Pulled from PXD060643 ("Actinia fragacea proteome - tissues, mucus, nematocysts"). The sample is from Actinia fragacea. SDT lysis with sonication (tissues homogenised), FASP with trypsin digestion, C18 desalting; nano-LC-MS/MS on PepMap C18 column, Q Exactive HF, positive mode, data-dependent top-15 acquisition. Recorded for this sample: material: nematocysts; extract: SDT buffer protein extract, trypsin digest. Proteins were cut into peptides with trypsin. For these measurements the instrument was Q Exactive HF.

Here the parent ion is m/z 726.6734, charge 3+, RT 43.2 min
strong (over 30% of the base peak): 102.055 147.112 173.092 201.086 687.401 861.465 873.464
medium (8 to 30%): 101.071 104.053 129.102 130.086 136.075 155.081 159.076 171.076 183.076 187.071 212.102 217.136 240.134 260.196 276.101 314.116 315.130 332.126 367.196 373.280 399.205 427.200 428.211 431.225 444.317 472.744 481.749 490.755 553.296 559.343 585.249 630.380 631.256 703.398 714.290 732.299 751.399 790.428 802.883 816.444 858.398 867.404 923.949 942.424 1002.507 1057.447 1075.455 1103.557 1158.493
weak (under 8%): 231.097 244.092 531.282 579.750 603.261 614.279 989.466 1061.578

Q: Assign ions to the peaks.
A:
m/z 147.112: y1+ +K
m/z 260.196: y2+ +I
m/z 373.280: y3+ +L
m/z 444.317: y4+ +A
m/z 559.343: y5+ +D
m/z 630.380: y6+ +A
m/z 687.401: y7+ +G
m/z 816.444: y8+ +E
m/z 873.464: y9+ +G
m/z 1002.507: y10+ +E
m/z 1103.557: y11+ +T
m/z 802.883: y15++
m/z 867.404: y16++ +E
m/z 923.949: y17++ +I
m/z 989.466: y18++ +M
m/z 201.086: b2+ +EA
m/z 332.126: b3+ +M
m/z 1075.455: b9+
m/z 129.102: y1-H2O+
m/z 130.086: y1-NH3+
m/z 858.398: y16-H2O++
m/z 183.076: b2-H2O+
m/z 314.116: b3-H2O+
m/z 427.200: b4-H2O+
m/z 942.424: b8-H2O+
m/z 1057.447: b9-H2O+
m/z 1158.493: b10-H2O+
m/z 579.750: b10-H2O++
m/z 102.055: a1+
m/z 173.092: a2+
m/z 159.076: internal EG-CO
m/z 187.071: internal EG
m/z 231.097: internal TE
m/z 244.092: internal GEG
m/z 315.130: internal GEGA
m/z 104.053: immonium M

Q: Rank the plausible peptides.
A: EAMIEKEEDTEGEGADALIK
Confidence in the match: confident

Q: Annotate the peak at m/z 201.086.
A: m/z 201.086, ion b2+, the first 2 residues (EA), charge 1+.

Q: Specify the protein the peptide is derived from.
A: Spectrin alpha chain, non-erythrocytic 1-like (LOC116308157, A0A6P8J9G7, Actinia tenebrosa), residues 1412 to 1431.

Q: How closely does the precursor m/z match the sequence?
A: From the calculated m/z, 726.6755, an error of -2.8 ppm follows.

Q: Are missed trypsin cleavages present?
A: 1 left uncut: after K6.